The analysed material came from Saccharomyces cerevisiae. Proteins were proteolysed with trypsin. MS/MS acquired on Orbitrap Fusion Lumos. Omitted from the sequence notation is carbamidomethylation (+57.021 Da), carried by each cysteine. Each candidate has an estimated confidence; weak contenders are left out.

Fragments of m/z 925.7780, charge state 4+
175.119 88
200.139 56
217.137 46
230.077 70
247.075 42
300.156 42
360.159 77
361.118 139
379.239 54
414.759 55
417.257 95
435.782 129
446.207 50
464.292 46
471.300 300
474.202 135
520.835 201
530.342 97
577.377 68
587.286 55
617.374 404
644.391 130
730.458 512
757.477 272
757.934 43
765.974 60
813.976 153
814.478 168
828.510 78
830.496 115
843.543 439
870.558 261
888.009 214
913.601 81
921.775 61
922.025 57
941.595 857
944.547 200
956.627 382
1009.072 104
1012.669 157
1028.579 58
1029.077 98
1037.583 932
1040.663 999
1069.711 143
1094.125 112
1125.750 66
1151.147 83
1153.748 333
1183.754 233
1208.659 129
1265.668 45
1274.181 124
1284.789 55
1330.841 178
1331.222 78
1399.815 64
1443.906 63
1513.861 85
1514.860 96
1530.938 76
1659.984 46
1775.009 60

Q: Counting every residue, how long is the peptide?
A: The peptide has 32 residues.

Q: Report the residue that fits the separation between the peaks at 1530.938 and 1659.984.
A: Measured gap 129.046 versus residue mass 129.043: a match to glutamate (E).

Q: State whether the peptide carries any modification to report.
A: No reportable modification.

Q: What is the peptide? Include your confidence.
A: FRVLQLLAVIMDNIGEIDESLFNLLILSLNKR
ID confidence: 99%

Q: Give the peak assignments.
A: b9 1040.663, y18 2+ 1037.583, b8 941.595, y6 730.458, y7 843.543, y5 617.374, y8 956.627, b10 1153.748, b8 2+ 471.300, b6 757.477, b7 870.558, y10 1183.754, y15 2+ 888.009, b9 2+ 520.835, y16 2+ 944.547, b14 2+ isotope 814.478, a9 1012.669, b14 2+ 813.976, y9 1069.711, int. MDN 361.118, int. IMDN 474.202, b5 644.391, b7 2+ 435.782, y21 2+ 1208.659, y22 2+ 1274.181, y14 2+ 830.496, y19 2+ 1094.125, y17 2+ 1009.072, y18-NH3 2+ 1029.077, y4 530.342, b13 isotope 1514.860, y3 417.257, y1 175.119, b13 1513.861, y20 2+ 1151.147, a8 913.601, int. IMD 360.159, y13 1530.938, int. DN 230.077, b10 2+ 577.377, a10 1125.750, b12 1399.815, y12 1443.906, y13 2+ 765.974, y15 1775.009, y18-H2O 2+ 1028.579, b11 1284.789, b6 2+ 379.239, y14 1659.984, y22-NH3 2+ 1265.668, int. MD 247.075, int. IGE 300.156

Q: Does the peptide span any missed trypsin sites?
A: 2 (after R2 and K31).

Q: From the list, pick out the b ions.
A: b5, b6, b7, b8, b9, b10, b11, b12, b13 and b14.

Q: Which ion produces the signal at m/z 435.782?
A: The annotation at m/z 435.782 is b7 2+, which stands for the first 7 residues (FRVLQLL), charge 2+.

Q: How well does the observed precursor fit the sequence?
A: Referenced to the computed m/z of 925.7772, the error is +0.9 ppm.